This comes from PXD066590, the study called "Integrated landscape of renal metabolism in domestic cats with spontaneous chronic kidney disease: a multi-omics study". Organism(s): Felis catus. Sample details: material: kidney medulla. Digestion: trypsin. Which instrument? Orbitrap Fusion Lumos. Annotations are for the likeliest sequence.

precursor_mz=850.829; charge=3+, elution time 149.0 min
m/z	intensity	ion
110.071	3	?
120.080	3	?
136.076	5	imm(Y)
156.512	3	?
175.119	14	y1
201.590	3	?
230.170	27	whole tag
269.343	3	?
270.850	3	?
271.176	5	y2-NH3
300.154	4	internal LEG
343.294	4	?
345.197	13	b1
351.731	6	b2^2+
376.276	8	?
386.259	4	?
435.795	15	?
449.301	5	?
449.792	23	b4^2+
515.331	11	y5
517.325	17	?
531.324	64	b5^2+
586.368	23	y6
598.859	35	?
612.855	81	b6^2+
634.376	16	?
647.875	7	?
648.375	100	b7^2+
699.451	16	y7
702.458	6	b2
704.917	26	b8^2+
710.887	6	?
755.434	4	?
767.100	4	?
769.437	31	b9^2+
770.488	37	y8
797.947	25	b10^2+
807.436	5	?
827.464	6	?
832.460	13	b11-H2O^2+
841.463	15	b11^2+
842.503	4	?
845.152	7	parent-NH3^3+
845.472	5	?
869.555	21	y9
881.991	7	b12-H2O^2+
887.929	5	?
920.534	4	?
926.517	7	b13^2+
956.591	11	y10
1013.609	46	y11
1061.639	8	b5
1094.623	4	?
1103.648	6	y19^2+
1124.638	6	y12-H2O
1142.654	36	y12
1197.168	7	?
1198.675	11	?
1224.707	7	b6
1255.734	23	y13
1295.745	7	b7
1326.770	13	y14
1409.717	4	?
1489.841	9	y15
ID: [+229.1629]-DK[+229.1629]PVYYALEGSVAIAGAVIR (confidence 99%)
Modifications: a TMT 6/10/11-plex tag on the N-terminus and a TMT 6/10/11-plex tag on K2 | Elemental formula: C112[13C]8H194N26[15N]2O32 | Intensity explained: 79% | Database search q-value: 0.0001 | Stretches of unproven order: P3-V4, G16-I19